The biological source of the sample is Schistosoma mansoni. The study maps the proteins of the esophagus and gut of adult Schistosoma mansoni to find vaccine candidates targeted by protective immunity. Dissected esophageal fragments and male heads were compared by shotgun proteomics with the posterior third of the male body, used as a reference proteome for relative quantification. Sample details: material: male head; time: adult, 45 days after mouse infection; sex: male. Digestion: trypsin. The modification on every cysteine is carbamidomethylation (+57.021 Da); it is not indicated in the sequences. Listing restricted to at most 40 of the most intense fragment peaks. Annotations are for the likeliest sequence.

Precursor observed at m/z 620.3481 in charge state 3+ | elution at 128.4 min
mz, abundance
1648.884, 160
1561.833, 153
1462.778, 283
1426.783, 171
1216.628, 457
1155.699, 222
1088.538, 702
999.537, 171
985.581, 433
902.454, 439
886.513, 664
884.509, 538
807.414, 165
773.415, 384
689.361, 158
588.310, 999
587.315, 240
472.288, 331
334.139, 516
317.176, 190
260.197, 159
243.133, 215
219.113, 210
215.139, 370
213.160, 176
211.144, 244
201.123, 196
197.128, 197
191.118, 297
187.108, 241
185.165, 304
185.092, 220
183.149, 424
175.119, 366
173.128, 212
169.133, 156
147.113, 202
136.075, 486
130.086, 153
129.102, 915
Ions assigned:
175.119	y1
183.149	a2
211.144	b2
588.310	y5
886.513	y8
985.581	y9
1462.778	y13
1561.833	y14
1648.884	y15
Putative IDs:
* IPSVFCGLVGLKPTTNR - almost certain, 99%
Calculated monoisotopic mass: 1858.0135 Da | Intensity explained: 28% | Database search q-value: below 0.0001 | Protein's organism: Schistosoma mansoni